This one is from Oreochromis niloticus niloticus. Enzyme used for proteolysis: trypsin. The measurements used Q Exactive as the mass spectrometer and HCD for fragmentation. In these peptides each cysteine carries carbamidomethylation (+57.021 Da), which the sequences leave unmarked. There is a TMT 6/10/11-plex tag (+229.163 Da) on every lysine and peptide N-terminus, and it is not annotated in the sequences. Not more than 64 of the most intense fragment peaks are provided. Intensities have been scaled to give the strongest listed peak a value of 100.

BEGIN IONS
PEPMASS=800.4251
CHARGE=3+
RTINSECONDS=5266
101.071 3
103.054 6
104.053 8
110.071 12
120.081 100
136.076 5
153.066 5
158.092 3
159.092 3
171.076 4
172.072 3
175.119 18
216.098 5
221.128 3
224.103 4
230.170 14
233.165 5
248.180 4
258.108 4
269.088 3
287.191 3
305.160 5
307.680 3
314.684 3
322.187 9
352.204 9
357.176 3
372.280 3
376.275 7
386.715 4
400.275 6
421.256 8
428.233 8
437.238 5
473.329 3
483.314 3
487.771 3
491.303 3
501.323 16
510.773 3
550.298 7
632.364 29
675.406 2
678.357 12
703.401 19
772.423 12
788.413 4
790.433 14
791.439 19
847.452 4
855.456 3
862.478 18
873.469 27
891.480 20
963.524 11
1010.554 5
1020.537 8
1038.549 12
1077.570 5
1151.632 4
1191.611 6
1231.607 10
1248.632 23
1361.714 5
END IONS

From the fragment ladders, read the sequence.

The precursor, m/z 800.4251 with charge state 3+, has neutral mass 2398.253 Da.

Starting from water plus a proton (19.018), the y series reads from the C-terminus:
y1 175.119: +156.101 = R
y2 322.187: +147.068 = F
y3 421.256: +99.069 = V
y4 550.298: +129.042 = E
y5 678.357: +128.059 = Q
y6 791.439: +113.082 = L/I
y7 862.478: +71.039 = A
y8 963.524: +101.046 = T
y9 1077.570: +114.046 = N
y10 1191.611: +114.041 = N
y11 1248.632: +57.021 = G
y12 1361.714: +113.082 = L/I
From the last y ion to the whole peptide (MH+): 1037.55 = a stretch that the mass alone does not identify

b series, read from the N-terminus, starting from a proton (1.007):
b1 287.191: +286.184 = G with the terminal +229.16
b2 400.275: +113.084 = L/I
b3 501.323: +101.048 = T
b4 632.364: +131.041 = M
b5 703.401: +71.037 = A
b6 790.433: +87.032 = S
b7 891.480: +101.047 = T
b8 1038.549: +147.069 = F
b9 1151.632: +113.083 = L/I

Answer: the peptide is GLTMASTFIGNNTAIQEVFR, with calculated mass 2398.252 Da. The masses do not tell L from I, so that choice is not read from the ladders.

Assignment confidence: confident
Matched peaks: {"101.071": "immonium Q", "104.053": "immonium M", "120.081": "immonium F", "158.092": "y1-NH3", "172.072": "int GN", "175.119": "y1", "216.098": "int NT", "230.170": "cleaved tag", "258.108": "int QE", "287.191": "b1", "305.160": "y2-NH3", "322.187": "y2", "357.176": "int QEV", "372.280": "a2", "400.275": "b2", "421.256": "y3", "473.329": "a3", "483.314": "b3-H2O", "501.323": "b3", "550.298": "y4", "632.364": "b4", "675.406": "a5", "678.357": "y5", "703.401": "b5", "772.423": "b6-H2O", "790.433": "b6", "791.439": "y6", "862.478": "y7", "873.469": "b7-H2O", "891.480": "b7", "963.524": "y8", "1010.554": "a8", "1020.537": "b8-H2O", "1038.549": "b8", "1077.570": "y9", "1151.632": "b9", "1191.611": "y10", "1231.607": "y11-NH3", "1248.632": "y11", "1361.714": "y12"}